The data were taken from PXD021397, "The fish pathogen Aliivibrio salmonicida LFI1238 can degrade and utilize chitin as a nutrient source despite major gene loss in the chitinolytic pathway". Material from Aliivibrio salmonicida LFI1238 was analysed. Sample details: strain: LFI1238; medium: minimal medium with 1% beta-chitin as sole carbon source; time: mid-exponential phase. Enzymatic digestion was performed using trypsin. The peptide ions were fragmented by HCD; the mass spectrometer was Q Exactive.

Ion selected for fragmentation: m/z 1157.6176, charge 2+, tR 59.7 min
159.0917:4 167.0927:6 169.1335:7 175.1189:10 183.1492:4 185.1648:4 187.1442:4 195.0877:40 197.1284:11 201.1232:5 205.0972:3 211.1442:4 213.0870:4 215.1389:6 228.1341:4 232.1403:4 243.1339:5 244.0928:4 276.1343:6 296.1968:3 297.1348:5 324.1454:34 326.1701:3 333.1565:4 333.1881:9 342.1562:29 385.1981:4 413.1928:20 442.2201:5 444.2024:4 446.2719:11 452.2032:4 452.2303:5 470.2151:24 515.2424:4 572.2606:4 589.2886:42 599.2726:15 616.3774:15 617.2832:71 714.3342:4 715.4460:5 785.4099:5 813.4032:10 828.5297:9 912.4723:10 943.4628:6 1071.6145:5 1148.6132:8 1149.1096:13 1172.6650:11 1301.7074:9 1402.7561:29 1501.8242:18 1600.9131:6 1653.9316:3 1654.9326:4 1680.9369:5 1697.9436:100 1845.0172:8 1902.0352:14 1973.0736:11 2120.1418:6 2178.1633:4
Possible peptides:
* HGFAGFPVVTETNELVGIITGR	0.99
Intensity explained: 90% | Protein: Inosine-5'-monophosphate dehydrogenase (guaB, B6EGZ5) | Species: Aliivibrio salmonicida | Measured neutral mass: 2313.221 Da
What each peak is:
mz,ion
167.0927,a2
169.1335,PV-CO internal
175.1189,y1
187.1442,IT-CO internal
195.0877,b2
197.1284,PV internal
201.1232,VT internal
205.0972,GF internal
215.1389,IT internal
232.1403,y2
243.1339,EL internal
244.0928,NE internal
276.1343,GFA internal
296.1968,PVV internal
324.1454,b3-H2O
333.1565,GFAG internal
333.1881,y3
342.1562,b3
385.1981,a4
413.1928,b4
442.2201,a5
446.2719,y4
452.2032,b5-H2O
470.2151,b5
589.2886,a6
599.2726,b6-H2O
616.3774,y6
617.2832,b6
714.3342,b7
715.4460,y7
785.4099,a8
813.4032,b8
828.5297,y8
912.4723,b9
1071.6145,y10
1148.6132,precursor-H2O++
1149.1096,precursor-NH3++
1172.6650,y11
1301.7074,y12
1402.7561,y13
1501.8242,y14
1697.9436,y16
1845.0172,y17
1902.0352,y18
1973.0736,y19
2120.1418,y20